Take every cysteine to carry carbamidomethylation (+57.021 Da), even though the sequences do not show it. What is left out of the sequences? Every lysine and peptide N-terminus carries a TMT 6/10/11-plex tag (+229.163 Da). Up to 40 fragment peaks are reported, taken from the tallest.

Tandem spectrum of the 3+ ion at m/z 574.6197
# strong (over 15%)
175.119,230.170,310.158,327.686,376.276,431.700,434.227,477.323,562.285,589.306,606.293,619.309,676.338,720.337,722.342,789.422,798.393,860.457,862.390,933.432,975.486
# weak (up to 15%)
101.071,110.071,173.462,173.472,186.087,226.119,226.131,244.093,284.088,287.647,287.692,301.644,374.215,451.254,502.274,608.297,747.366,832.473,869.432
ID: GM[Oxidation]QGQDALSSQAQR
Reliability: secure, 99%
Mods: oxidation on M2 | Calculated mass: 1720.8365 Da | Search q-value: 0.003 | Taxon: Chaetomium thermophilum | Precursor neutral mass: 1720.837 Da | Cleavage: one end was not made by the enzyme
Peak labels:
  175.119 y1+
  374.215 y3+
  502.274 y4+
  589.306 y5+
  676.338 y6+
  789.422 y7+
  860.457 y8+
  975.486 y9+
  434.227 b2+
  562.285 b3+
  619.309 b4+
  747.366 b5+
  862.390 b6+
  933.432 b7+
  798.393 b6-CH4SO+
  869.432 b7-CH4SO+
  186.087 internal-QG
  244.093 internal-QD
  101.071 immonium Q
  230.170 cleaved tag

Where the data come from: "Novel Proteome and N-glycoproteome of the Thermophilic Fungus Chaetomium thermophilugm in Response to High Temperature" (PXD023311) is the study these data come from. Material from Thermochaetoides thermophila was analysed. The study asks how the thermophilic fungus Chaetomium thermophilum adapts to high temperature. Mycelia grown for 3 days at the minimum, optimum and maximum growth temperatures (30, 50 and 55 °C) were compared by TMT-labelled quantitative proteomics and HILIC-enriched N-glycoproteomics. Digestion of the proteins employed trypsin. Fragment spectra were generated by HCD and measured on Q Exactive Plus.